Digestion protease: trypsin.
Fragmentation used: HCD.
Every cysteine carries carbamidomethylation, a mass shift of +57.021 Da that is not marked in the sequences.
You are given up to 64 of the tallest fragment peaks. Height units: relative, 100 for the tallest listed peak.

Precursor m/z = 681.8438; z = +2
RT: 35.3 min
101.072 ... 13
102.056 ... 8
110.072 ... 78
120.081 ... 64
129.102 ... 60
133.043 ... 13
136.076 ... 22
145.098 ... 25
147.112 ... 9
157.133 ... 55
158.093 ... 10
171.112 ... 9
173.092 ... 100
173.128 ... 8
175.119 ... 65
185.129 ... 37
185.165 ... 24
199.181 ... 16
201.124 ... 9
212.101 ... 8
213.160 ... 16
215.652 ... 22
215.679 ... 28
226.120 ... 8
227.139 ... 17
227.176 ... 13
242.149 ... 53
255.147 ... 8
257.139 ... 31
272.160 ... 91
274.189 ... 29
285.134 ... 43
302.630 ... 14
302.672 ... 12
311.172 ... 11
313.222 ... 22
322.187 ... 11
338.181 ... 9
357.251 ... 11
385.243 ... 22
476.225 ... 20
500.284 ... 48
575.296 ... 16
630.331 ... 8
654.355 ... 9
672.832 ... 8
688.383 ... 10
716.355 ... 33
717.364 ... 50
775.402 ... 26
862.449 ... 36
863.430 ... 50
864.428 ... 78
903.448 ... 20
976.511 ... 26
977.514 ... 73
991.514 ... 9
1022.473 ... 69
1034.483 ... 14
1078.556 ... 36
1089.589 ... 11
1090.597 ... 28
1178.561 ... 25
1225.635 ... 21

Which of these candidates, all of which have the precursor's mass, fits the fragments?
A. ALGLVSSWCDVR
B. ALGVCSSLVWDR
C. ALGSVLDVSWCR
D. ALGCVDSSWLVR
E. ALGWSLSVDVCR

Best fit: B
Matches (b and y ions) = 5 for A, 10 for B, 4 for C, 6 for D and 4 for E.

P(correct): 99%
Explained peaks:
175.119 y1
476.225 y3
575.296 y4
688.383 y5
775.402 y6
862.449 y7
1022.473 y8
1178.561 y10
185.129 b2
242.149 b3
158.093 y1-NH3
157.133 a2
672.832 precursor-H2O++
133.043 C(cam) immonium
Apparently also in the isolation window: TAVILFSEPEVR, charge 2, m/z 680.88; its peaks: b2 173.092, b3 272.160, y2 274.189, b4 385.243, y4 500.284, y6 716.355, y7 863.430, y8 976.511, y9 1089.589